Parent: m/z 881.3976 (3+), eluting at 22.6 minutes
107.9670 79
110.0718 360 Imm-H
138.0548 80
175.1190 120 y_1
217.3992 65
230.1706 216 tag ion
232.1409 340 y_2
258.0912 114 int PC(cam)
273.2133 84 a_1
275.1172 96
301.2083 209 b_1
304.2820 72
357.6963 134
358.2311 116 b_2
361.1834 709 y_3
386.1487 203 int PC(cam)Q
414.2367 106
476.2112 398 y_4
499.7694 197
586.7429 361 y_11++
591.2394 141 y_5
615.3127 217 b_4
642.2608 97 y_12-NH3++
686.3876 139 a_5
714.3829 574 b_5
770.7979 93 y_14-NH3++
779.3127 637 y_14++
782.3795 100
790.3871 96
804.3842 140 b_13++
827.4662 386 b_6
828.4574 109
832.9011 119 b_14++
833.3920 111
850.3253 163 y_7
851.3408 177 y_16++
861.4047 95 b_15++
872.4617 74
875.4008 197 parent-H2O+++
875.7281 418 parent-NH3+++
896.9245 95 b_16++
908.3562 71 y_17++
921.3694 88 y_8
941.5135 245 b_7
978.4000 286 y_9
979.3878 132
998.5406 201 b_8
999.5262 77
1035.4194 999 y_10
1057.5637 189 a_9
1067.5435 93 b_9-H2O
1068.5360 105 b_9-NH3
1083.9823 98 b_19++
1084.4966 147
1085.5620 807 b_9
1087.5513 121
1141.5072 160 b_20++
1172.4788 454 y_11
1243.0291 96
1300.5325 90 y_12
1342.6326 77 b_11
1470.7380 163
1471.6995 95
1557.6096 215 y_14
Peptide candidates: {"(tmt)-AGPC(cam)VINGSPC(cam)QHGGAC(cam)VDDEGR": "99%"}
Modified residues: a TMT 6/10/11-plex tag on the N-terminus, carbamidomethylation on C4, carbamidomethylation on C11 and carbamidomethylation on C17
Molecular formula: C102[13C]4H169N34[15N]O38S3
Intensity explained: 84%
Bonds covered: 19 of 22
Precursor neutral mass: 2641.171 Da

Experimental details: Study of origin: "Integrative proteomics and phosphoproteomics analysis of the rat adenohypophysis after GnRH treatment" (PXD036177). Species sampled: Rattus norvegicus. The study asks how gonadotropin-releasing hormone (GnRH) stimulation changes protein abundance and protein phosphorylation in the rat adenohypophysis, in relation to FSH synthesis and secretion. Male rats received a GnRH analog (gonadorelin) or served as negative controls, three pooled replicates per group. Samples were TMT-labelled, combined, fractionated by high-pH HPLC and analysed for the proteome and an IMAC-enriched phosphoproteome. Digestion of the proteins employed trypsin. Instrument: Q Exactive HF, HCD.